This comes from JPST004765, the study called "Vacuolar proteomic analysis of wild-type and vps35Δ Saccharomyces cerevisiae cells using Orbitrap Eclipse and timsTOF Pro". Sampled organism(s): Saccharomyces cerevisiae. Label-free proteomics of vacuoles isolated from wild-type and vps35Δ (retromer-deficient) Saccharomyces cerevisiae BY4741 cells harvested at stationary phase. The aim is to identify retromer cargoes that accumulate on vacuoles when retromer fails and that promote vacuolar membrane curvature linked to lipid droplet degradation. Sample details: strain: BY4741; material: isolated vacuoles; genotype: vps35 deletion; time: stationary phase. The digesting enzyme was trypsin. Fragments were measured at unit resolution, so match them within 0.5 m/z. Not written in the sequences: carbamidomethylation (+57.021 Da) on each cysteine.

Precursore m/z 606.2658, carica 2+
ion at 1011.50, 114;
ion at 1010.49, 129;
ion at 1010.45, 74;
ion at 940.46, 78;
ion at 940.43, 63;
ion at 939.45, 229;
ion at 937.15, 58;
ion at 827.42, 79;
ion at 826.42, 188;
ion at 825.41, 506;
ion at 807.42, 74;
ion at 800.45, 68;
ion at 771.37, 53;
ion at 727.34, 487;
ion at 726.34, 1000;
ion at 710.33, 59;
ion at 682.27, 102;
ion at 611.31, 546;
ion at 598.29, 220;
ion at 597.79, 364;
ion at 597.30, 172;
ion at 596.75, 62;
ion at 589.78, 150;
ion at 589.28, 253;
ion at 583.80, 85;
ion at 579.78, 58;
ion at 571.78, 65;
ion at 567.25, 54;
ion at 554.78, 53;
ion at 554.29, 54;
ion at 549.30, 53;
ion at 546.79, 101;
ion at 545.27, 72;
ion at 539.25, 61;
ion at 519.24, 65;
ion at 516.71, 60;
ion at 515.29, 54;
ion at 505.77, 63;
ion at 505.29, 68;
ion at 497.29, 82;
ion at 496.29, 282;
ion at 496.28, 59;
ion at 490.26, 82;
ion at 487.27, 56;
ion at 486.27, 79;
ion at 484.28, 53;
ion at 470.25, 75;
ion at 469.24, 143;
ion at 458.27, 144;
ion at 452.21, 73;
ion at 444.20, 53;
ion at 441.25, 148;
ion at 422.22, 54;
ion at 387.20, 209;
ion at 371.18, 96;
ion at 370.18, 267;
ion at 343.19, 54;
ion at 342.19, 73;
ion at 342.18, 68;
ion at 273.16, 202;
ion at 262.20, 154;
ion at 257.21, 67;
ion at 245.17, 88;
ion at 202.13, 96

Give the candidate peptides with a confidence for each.
1. SNANVDDAYSR, probability 0.99

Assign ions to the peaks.
y2+ at 262.20, y4+ at 496.29, y5+ at 611.31, y6+ at 726.34, y7+ at 825.41, y8+ at 939.45, y9+ at 1010.49, y9++ at 505.77, b2+ at 202.13, b3+ at 273.16, b4+ at 387.20, b5+ at 486.27, y7-H2O+ at 807.42, b4-NH3+ at 370.18, b5-NH3+ at 469.24, a5+ at 458.27, a3+ or y2-NH3+ at 245.17, prec-H2O++ at 597.30, b4-NH3+ iso1 at 371.18, y4+ iso1 at 497.29, y6+ iso1 at 727.34, y7+ iso1 at 826.42, y8+ iso1 at 940.43

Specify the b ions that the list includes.
b2, b3, b4 and b5.

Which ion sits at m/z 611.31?
The peak at m/z 611.31 is assigned to y5+, which represents the last 5 residues (DAYSR), charge 1+.